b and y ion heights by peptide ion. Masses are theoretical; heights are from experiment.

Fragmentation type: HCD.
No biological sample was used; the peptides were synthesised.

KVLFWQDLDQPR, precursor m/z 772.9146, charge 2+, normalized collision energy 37
(175.119, 0.203) = y1
(228.171, 0.107) = b2
(272.172, 0.344) = y2
(341.255, 0.138) = b3
(400.230, 1.000) = y3
(488.323, 0.067) = b4
(515.257, 0.123) = y4
(529.257, 0.009) = y8 2+
(628.341, 0.605) = y5
(674.402, 0.027) = b5
(743.368, 0.344) = y6
(802.461, 0.010) = b6
(871.427, 0.429) = y7
(917.488, 0.016) = b7
(1057.506, 0.685) = y8
(1145.599, 0.016) = b9
(1204.575, 0.576) = y9
(1317.659, 0.478) = y10
(1416.727, 0.134) = y11

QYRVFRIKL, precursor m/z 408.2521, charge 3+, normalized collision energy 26
(132.102, 0.304) = y1
(260.197, 0.055) = y2
(338.729, 0.019) = y5 2+
(373.281, 0.022) = y3
(425.738, 0.101) = b6 2+
(448.230, 0.026) = b3
(466.314, 0.089) = y7 2+
(482.280, 0.218) = b7 2+
(529.382, 0.030) = y4
(546.327, 1.000) = b8 2+
(547.845, 0.667) = y8 2+
(676.450, 0.043) = y5
(775.519, 0.014) = y6

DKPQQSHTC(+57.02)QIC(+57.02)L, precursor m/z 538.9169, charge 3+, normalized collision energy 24
(132.102, 0.217) = y1
(244.129, 0.024) = b2
(292.133, 0.348) = y2
(405.217, 0.017) = y3
(533.275, 0.014) = y4
(541.738, 0.044) = b9 2+
(605.767, 0.622) = b10 2+
(662.309, 1.000) = b11 2+
(686.311, 0.014) = y11 2+
(742.324, 0.445) = b12 2+

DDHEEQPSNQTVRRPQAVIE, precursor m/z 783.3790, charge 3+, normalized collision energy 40
(148.060, 0.146) = y1
(261.145, 0.188) = y2
(368.120, 1.000) = b3
(497.163, 0.348) = b4
(534.320, 0.020) = y9 2+
(584.844, 0.026) = y10 2+
(626.205, 0.209) = b5
(648.873, 0.021) = y11 2+
(656.361, 0.027) = y6
(705.894, 0.040) = y12 2+
(749.410, 0.034) = y13 2+
(754.264, 0.116) = b6
(797.937, 0.489) = y14 2+
(812.462, 0.080) = y7
(861.966, 0.229) = y15 2+
(926.487, 0.302) = y16 2+
(991.008, 0.279) = y17 2+
(1059.538, 0.028) = y18 2+

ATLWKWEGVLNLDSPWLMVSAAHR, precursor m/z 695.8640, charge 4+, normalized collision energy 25
(173.092, 0.139) = b2
(175.119, 0.060) = y1
(286.176, 0.030) = b3
(312.178, 0.040) = y2
(383.215, 0.058) = y3
(442.742, 0.033) = y8 2+
(454.252, 0.085) = y4
(472.255, 0.064) = b4
(486.751, 0.087) = b8 2+
(532.937, 0.039) = y14 3+
(536.285, 0.148) = b9 2+
(541.284, 0.252) = y5
(570.631, 0.154) = y15 3+
(584.308, 0.333) = y10 2+
(592.827, 0.094) = b10 2+
(627.824, 0.393) = y11 2+
(640.353, 0.187) = y6
(649.848, 0.096) = b11 2+
(685.338, 0.839) = y12 2+
(706.390, 0.137) = b12 2+
(741.880, 0.416) = y13 2+
(763.904, 0.029) = b13 2+
(770.400, 0.096) = y20 3+
(771.393, 0.237) = y7
(798.901, 1.000) = y14 2+
(832.427, 0.109) = y21 3+
(855.443, 0.347) = y15 2+
(855.946, 0.438) = b15 2+
(870.121, 0.164) = y22 3+
(884.477, 0.199) = y8
(933.488, 0.047) = y17 2+
(972.494, 0.249) = b8
(1071.562, 0.545) = b9
(1167.609, 0.092) = y10
(1184.646, 0.074) = b10
(1298.689, 0.044) = b11

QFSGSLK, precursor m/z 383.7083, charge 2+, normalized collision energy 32
(147.113, 1.000) = y1
(260.197, 0.290) = y2
(347.229, 0.203) = y3
(404.250, 0.479) = y4
(491.282, 0.862) = y5

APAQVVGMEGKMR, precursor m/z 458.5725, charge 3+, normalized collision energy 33
(169.097, 0.423) = b2
(175.119, 0.312) = y1
(240.134, 0.096) = b3
(246.142, 0.136) = y4 2+
(306.159, 0.160) = y2
(310.663, 0.033) = y5 2+
(368.193, 0.084) = b4
(376.183, 0.117) = y6 2+
(404.694, 0.281) = y7 2+
(434.254, 0.039) = y3
(454.228, 0.314) = y8 2+
(467.261, 0.068) = b5
(491.276, 0.571) = y4
(503.762, 0.209) = y9 2+
(567.792, 0.157) = y10 2+
(603.310, 0.292) = y11 2+
(620.318, 0.536) = y5
(623.351, 0.075) = b7
(651.836, 0.048) = y12 2+
(751.359, 0.161) = y6
(808.380, 1.000) = y7
(907.449, 0.662) = y8
(1006.517, 0.275) = y9
(1134.576, 0.032) = y10

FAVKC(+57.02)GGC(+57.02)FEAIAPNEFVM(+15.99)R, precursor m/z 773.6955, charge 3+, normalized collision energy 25
(175.119, 0.063) = y1
(219.113, 0.165) = b2
(318.181, 0.071) = b3
(322.154, 0.034) = y2
(421.223, 0.034) = y3
(440.694, 0.038) = b8 2+
(446.276, 0.020) = b4
(454.718, 0.701) = y7 2+
(490.237, 0.347) = y8 2+
(514.228, 0.056) = b9 2+
(546.779, 0.018) = y9 2+
(578.749, 0.392) = b10 2+
(582.298, 0.017) = y10 2+
(606.307, 0.022) = b5
(614.268, 0.685) = b11 2+
(663.328, 0.016) = b6
(670.810, 0.108) = b12 2+
(697.334, 0.041) = y5
(706.328, 0.072) = b13 2+
(720.350, 0.013) = b7
(720.353, 0.013) = y12 2+
(811.377, 0.072) = y6
(876.398, 0.012) = b16 2+
(880.380, 0.067) = b8
(908.429, 1.000) = y7
(979.467, 0.438) = y8
(1027.449, 0.038) = b9
(1092.551, 0.118) = y9
(1156.491, 0.037) = b10
(1163.588, 0.063) = y10
(1227.529, 0.193) = b11
(1292.630, 0.014) = y11
(1340.613, 0.066) = b12
(1411.650, 0.077) = b13

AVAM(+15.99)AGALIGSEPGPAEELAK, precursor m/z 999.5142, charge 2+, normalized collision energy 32
(147.113, 0.037) = y1
(171.113, 0.103) = b2
(218.150, 0.064) = y2
(242.150, 0.216) = b3
(331.234, 0.055) = y3
(389.185, 0.185) = b4
(460.222, 0.129) = b5
(517.244, 0.126) = b6
(588.281, 0.303) = b7
(701.365, 0.239) = b8
(757.409, 0.156) = y7
(814.430, 0.134) = y8
(814.449, 0.134) = b9
(911.483, 1.000) = y9
(1040.526, 0.078) = y10
(1127.558, 0.107) = y11
(1184.579, 0.662) = y12
(1184.598, 0.662) = b13
(1297.663, 0.318) = y13
(1410.747, 0.134) = y14
(1481.785, 0.031) = y15
(1538.806, 0.101) = y16
(1609.843, 0.057) = y17

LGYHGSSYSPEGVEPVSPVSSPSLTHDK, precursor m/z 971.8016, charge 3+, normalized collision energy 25
(147.113, 0.022) = y1
(262.140, 0.018) = y2
(399.199, 0.067) = y3
(442.727, 0.024) = y8 2+
(471.235, 0.062) = b4
(486.243, 0.026) = y9 2+
(500.246, 0.064) = y4
(528.257, 0.020) = b5
(584.304, 0.388) = y11 2+
(589.759, 0.033) = b11 2+
(613.330, 0.020) = y5
(615.289, 0.043) = b6
(618.270, 0.362) = b12 2+
(627.820, 0.499) = y12 2+
(667.804, 0.226) = b13 2+
(702.321, 0.043) = b7
(725.880, 0.901) = y14 2+
(732.326, 0.360) = b14 2+
(780.852, 0.176) = b15 2+
(790.402, 0.150) = y15 2+
(797.415, 0.255) = y7
(830.386, 0.134) = b16 2+
(865.384, 0.179) = b8
(868.447, 0.053) = y17 2+
(873.902, 0.133) = b17 2+
(884.447, 0.142) = y8
(922.429, 0.020) = b18 2+
(952.416, 0.368) = b9
(971.479, 1.000) = y9
(971.963, 0.602) = b19 2+
(981.494, 0.096) = y19 2+
(1025.010, 0.023) = y20 2+
(1070.548, 0.073) = y10
(1150.058, 0.054) = y22 2+
(1167.600, 0.772) = y11
(1178.511, 0.111) = b11
(1207.579, 0.078) = b24 2+
(1222.085, 0.041) = y24 2+
(1235.533, 0.189) = b12
(1254.632, 0.414) = y12
(1334.601, 0.261) = b13
(1353.701, 0.095) = y13
(1450.754, 0.494) = y14
(1463.644, 0.640) = b14
(1579.796, 0.055) = y15
(1659.765, 0.061) = b16
(1746.797, 0.037) = b17